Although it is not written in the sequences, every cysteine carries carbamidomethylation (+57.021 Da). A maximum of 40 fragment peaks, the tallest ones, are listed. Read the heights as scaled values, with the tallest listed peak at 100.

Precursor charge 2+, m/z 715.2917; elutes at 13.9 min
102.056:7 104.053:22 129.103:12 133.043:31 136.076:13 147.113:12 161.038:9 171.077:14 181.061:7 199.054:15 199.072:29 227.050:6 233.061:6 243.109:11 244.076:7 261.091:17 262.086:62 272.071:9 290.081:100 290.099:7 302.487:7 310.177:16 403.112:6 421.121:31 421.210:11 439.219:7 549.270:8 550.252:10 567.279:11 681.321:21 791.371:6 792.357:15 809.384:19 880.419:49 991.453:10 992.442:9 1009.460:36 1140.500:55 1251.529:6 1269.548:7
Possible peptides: {"CEMEAQNQEYK": "confident, 99%"}
Formula: C57H88N16O23S2
Mass error: +2.7 ppm
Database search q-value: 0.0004
Protein match: Keratin, type I cytoskeletal 15 (KRT15, P19012)
Protein positions: 380-390
Species: Homo sapiens
Measured neutral mass: 1428.569 Da
Annotated peaks: 290.08 = b2, 262.09 = a2, 1140.50 = y9, 880.42 = y7, 1009.46 = y8, 421.12 = b3, 133.04 = a1, 104.05 = imm M, 681.32 = y5, 809.38 = y6, 261.09 = int(EM), 310.18 = y2, 792.36 = y6-17, 136.08 = imm Y, 129.10 = y1-18, 147.11 = y1, 421.21 = y3-18, 243.11 = int(QN), 567.28 = y4, 550.25 = y4-17, 991.45 = y8-18, 272.07 = b2-18, 992.44 = y8-17, 549.27 = y4-18, 102.06 = imm E, 1269.55 = y10, 439.22 = y3, 791.37 = y6-18, 1251.53 = y10-18, 403.11 = b3-18

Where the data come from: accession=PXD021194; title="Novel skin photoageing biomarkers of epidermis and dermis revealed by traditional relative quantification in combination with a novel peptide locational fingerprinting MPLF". The sample derives from Homo sapiens. The sample: material: skin epidermis. The peptides come from proteins digested with trypsin. The spectra come from Q Exactive, and fragmentation was by HCD.